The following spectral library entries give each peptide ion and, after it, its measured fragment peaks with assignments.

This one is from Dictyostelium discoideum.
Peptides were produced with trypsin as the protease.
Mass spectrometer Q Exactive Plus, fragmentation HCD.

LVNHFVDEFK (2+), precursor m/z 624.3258
1035.499 18.0 y(8) | 954.477 20.3 b(8) | 921.457 21.6 y(7) | 887.462 32.1 |
843.453 12.4 | 842.448 12.3 | 825.424 11.8 b(7) | 786.410 100.0 |
615.818 22.8 precursor-NH3^2+ | 542.789 42.1 | 518.250 19.7 y(8)^2+ | 464.265 11.8 b(4) |
463.256 24.7 | 436.267 20.7 a(4) | 393.712 22.2 | 344.197 21.8 |
294.181 48.6 y(2) | 252.109 31.0 | 249.123 20.4 | 239.094 12.4 |
235.082 27.3 | 219.138 21.6 | 215.139 32.7 | 213.159 26.6 b(2) |
210.026 44.8 | 187.144 28.0 | 185.165 48.7 a(2) | 178.053 68.5 |
175.119 21.4 | 159.117 12.2 | 157.100 22.8 | 149.096 25.9 |
147.113 56.8 y(1) | 147.080 18.5 | 136.075 26.5 | 135.080 11.9 |
133.101 26.3 | 131.086 40.3 | 130.087 43.8 y(1)-NH3 | 129.103 61.3 y(1)-H2O
Reliability: confident

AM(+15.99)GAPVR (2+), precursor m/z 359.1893
603.292 6.1 | 602.157 5.5 | 582.548 5.7 | 529.376 4.6 |
505.272 6.7 | 499.298 100.0 y(5) | 442.276 7.8 y(4) | 371.240 37.4 y(3) |
371.199 4.1 | 354.214 7.1 y(3)-NH3 | 352.369 3.9 | 342.996 6.8 |
342.215 5.3 | 341.018 5.3 | 327.191 10.1 precursor-CH4SO^2+ | 283.919 5.1 |
276.102 17.5 b(3) | 236.487 4.9 | 219.079 10.2 b(2) | 212.102 5.5 b(3)-CH4SO |
202.053 24.5 | 189.931 7.1 | 189.087 4.5 | 187.144 8.1 |
185.164 4.9 | 181.280 3.8 | 175.119 77.0 y(1) | 175.106 5.3 |
169.133 8.5 | 163.075 4.9 | 158.092 10.8 y(1)-NH3 | 157.133 9.8 |
155.081 27.6 b(2)-CH4SO | 151.525 4.3 | 147.113 31.6 | 138.055 87.0 |
138.045 4.7 | 136.075 4.8 | 130.086 7.9 | 129.102 29.0
Reliability: probable